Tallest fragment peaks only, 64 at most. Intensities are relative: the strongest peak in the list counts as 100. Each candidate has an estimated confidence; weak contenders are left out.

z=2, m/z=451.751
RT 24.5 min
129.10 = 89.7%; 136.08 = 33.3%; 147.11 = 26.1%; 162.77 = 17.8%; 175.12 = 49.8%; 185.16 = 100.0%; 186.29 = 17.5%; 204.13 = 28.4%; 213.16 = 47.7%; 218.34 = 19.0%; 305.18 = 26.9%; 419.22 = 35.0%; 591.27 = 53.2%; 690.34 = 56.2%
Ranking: {"VLVGDGGTGK": "secure"}
Modifications: none
Formula: C38H67N11O14
Calculated monoisotopic mass: 901.4869 Da
Matched intensity: 77%
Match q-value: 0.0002
Precursor neutral mass: 901.487 Da
Peptide ends: one end was not made by the enzyme
Order not fixed by the main ion series: V1-L2, G4-D5
Matched peaks:
129.10 = 89.7% y1-H2O; 136.08 = 33.3% ?; 147.11 = 26.1% y1; 162.77 = 17.8% ?; 175.12 = 49.8% ?; 185.16 = 100.0% a2; 186.29 = 17.5% ?; 204.13 = 28.4% y2; 213.16 = 47.7% b2; 218.34 = 19.0% ?; 305.18 = 26.9% y3; 419.22 = 35.0% y5; 591.27 = 53.2% y7; 690.34 = 56.2% y8

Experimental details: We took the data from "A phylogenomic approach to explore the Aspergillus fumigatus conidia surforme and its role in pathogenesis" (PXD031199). Trypsin shaving of the conidial surface of four Aspergillus species (A. fumigatus, A. fischeri, A. oerlinghausenensis, A. lentulus) in resting and swollen (4 h germinated) conidia. The aim is to find surface proteins unique to A. fumigatus. Three biological replicates per species. Experimental condition: material: conidial surface peptides (trypsin shaving); medium: potato dextrose agar. Proteins were proteolysed with trypsin. Spectrometer: Q Exactive HF.